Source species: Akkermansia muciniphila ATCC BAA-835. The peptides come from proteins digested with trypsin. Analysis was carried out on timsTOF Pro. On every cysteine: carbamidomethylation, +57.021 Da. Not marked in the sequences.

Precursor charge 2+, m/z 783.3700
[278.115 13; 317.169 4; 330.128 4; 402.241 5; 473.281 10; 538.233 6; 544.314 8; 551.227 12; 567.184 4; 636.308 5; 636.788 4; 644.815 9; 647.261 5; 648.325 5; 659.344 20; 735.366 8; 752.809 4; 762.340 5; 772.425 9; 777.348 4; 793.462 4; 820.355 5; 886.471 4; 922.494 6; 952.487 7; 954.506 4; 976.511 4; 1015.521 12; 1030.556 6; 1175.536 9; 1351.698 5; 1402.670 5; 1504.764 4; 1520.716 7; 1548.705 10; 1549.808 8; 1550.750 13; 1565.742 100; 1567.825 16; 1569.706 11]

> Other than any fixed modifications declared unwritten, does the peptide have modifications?
None.

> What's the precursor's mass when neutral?
1564.725 Da [(m/z − 1.00728) × 2].

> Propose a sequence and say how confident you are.
YNICENIDAALNR - 99%

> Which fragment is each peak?
mz,ion
278.115,b2
402.241,y3
473.281,y4
544.314,y5
551.227,b4
636.308,y11-NH3++
644.815,y11++
659.344,y6
772.425,y7
886.471,y8
1015.521,y9
1175.536,y10
1402.670,y12

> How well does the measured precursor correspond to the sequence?
Calculated m/z 783.3725 implies an error of -3.2 ppm.

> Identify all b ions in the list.
b2 and b4.

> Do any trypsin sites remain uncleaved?
It has none.